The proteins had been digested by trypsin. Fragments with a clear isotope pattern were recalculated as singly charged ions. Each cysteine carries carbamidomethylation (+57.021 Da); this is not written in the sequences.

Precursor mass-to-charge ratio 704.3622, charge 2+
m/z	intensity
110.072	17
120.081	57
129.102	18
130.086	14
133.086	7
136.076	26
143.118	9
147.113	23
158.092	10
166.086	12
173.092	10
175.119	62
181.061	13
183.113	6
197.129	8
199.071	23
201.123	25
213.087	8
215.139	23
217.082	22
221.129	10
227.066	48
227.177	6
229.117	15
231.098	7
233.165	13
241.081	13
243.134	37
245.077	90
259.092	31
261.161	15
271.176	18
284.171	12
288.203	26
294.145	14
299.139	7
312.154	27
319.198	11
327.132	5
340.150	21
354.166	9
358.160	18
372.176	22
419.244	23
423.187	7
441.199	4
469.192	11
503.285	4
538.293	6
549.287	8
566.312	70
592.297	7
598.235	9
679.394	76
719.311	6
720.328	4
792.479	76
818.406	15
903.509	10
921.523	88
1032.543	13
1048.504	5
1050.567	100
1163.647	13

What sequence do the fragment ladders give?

The precursor sits at m/z 704.3622 with charge 2+, so the neutral mass is 1406.710 Da.

y fragments, read from the C-terminus, starting with one water and one proton (19.018):
y1 175.119: +156.101 = R
y2 288.203: +113.084 = L/I
y3 419.244: +131.041 = M
y4 566.312: +147.068 = F
y5 679.394: +113.082 = L/I
y6 792.479: +113.085 = L/I
y7 921.523: +129.044 = E
y8 1050.567: +129.044 = E
y9 1163.647: +113.080 = L/I
Interval from the last y ion to the full peptide (MH+): 244.07 = a gap that could be D + E, or M(+15.99) + P

We read the b series from the N-terminus, starting from a proton (1.007):
b2 245.077: +244.070 = a gap that could be D + E, or M(+15.99) + P
b3 358.160: +113.083 = L/I

Partial sequence: [gap 244.070]LEELLFMLR. Mass does not tell L from I, so L stands for either.

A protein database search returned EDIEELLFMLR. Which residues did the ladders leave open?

244.070 Da is ED, whose residues add up to 244.070.
The whole peptide comes to 1406.712 Da, against 1406.710 measured.

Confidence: 99%
Peak assignments: 120.081 F immonium, 158.092 y1-17, 175.119 y1, 201.123 internal DI-28, 215.139 internal IE-28, 217.082 a2, 227.066 b2-18, 227.177 internal LL, 229.117 internal DI, 231.098 internal EE-28, 233.165 internal LF-28, 241.081 internal EE-18, 243.134 internal IE, 245.077 b2, 259.092 internal EE, 261.161 internal LF, 271.176 y2-17, 288.203 y2, 340.150 b3-18, 354.166 internal IEE-18, 358.160 b3, 372.176 internal IEE, 419.244 y3, 469.192 b4-18, 503.285 internal ELLF, 549.287 y4-17, 566.312 y4, 598.235 b5-18, 679.394 y5, 792.479 y6, 903.509 y7-18, 921.523 y7, 1050.567 y8, 1163.647 y9